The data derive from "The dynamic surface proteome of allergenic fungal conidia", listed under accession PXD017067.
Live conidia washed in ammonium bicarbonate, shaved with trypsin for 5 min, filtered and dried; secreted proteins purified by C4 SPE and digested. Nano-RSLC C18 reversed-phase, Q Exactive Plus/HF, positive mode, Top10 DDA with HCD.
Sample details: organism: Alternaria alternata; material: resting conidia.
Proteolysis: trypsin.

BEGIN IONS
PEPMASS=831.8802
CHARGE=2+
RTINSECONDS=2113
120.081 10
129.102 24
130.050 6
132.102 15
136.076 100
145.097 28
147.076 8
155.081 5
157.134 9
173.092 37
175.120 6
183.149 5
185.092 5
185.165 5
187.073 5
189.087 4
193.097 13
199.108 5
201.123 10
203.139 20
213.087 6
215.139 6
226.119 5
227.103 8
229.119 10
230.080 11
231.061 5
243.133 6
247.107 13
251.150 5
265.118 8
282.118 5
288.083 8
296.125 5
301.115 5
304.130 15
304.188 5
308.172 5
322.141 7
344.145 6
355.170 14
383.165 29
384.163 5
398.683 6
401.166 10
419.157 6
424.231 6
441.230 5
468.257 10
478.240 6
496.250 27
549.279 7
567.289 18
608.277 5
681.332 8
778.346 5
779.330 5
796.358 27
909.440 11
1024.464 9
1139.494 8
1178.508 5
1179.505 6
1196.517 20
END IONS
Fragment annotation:
  132.10 y1
  136.08 imm Y
  145.10 int TA-28
  155.08 int TA-18
  173.09 int TA
  189.09 b2
  201.12 int DL-28
  203.14 y2
  229.12 int DL
  231.06 int DD
  247.11 int YT-18
  251.15 int HL
  265.12 int YT
  282.12 int SGH
  288.08 int DDG
  301.12 int AND
  304.13 int GYT-18
  304.19 y3
  308.17 int GHL
  322.14 int GYT
  344.15 int DLD
  355.17 a4
  383.17 b4
  398.68 b8^2
  401.17 int LDDG
  468.26 a5
  478.24 b5-18
  496.25 b5
  549.28 b6-18
  567.29 b6
  681.33 b7
  778.35 b8-18
  779.33 b8-17
  796.36 b8
  909.44 b9
  1024.46 b10
  1139.49 b11
  1178.51 b12-18
  1179.51 b12-18 iso1
  1196.52 b12
Possible peptides:
- TSGHLANDLDDGYTAI | 0.99
Mods: none
Formula: C70H107N19O28
Calculated mass: 1661.7533 Da
Explained intensity: 76%
Cleavages seen: 13 of 15
Specificity: one end was not made by the enzyme
Order not fixed by the main ion series: T1-S2, G3-H4